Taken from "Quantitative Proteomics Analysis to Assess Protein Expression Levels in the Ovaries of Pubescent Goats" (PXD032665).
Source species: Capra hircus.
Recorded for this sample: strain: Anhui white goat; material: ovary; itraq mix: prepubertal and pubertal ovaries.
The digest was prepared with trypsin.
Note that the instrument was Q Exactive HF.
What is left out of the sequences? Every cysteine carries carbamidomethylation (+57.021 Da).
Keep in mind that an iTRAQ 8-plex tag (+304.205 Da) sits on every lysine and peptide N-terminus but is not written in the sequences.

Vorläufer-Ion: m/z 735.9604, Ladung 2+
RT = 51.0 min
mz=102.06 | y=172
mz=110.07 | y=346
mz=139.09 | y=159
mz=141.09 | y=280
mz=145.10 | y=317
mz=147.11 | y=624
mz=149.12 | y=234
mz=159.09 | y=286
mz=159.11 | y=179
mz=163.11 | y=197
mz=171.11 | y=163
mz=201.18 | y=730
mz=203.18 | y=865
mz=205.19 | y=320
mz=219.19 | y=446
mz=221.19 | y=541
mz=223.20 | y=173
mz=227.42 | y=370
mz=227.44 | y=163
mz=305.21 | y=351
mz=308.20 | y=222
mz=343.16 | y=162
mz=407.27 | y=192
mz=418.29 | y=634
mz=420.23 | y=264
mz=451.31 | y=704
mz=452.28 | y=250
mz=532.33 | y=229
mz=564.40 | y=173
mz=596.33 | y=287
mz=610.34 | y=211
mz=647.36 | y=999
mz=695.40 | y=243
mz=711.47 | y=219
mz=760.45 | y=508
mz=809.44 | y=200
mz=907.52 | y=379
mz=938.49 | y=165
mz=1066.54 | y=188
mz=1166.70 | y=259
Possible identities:
#1 LNDLFLK: 0.98
Mods: only the fixed ones | Molecular formula: C55[13C]14H115N15[15N]2O17 | Calculated mass: 1469.9067 Da | Precursor mass error: -0.3 ppm | Matched intensity: 33% | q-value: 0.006
Fragment matches:
cleaved tag: 305.21
internal-NDL: 343.16
b1: 418.29
y1: 451.31
b2: 532.33
y2: 564.40
b3: 647.36
y3: 711.47
b4: 760.45
b5: 907.52
Another precursor seems to contribute: FSGVNEQPPIVLAVK (3+, m/z 736.10): b3 596.33, b4 695.40, b5 809.44, b7 1066.54